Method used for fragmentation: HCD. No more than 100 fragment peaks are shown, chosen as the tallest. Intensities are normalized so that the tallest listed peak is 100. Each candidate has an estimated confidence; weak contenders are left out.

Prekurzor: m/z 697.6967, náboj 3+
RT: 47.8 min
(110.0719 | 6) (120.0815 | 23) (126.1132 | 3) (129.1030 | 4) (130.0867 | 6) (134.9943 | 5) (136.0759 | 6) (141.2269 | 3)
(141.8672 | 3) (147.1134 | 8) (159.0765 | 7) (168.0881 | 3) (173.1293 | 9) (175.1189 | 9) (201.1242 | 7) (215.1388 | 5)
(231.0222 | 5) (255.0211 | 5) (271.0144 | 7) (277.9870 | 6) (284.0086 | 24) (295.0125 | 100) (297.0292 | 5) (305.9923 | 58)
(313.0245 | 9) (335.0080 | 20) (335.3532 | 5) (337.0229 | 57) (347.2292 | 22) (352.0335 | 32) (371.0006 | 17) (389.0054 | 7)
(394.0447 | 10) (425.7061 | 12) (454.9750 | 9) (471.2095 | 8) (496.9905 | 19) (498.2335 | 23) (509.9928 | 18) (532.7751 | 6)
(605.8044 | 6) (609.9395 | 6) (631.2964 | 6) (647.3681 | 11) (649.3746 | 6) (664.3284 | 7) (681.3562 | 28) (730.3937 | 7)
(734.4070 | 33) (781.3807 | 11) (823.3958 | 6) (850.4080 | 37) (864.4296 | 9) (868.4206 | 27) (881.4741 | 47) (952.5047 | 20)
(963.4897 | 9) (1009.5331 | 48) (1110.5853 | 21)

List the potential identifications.
TASHTPSVSITGAFSNSVSLK - 99%

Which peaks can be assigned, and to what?
imm. H 110.0719, imm. F 120.0815, y1-H2O 129.1030, y1-NH3 130.0867, y1 147.1134, int. AS 159.0765, int. SI-CO 173.1293, int. SI 201.1242, y4-NH3²⁺ 215.1388, y3 347.2292, b9-H2O²⁺ 425.7061, b5 498.2335, b11-H2O²⁺ 532.7751, b13²⁺ 605.8044, y6 647.3681, y7 734.4070, b8 781.3807, b17²⁺ 823.3958, b9-H2O 850.4080, y8-NH3 864.4296, b9 868.4206, y8 881.4741, y9 952.5047, b10-H2O 963.4897, y10 1009.5331, y11 1110.5853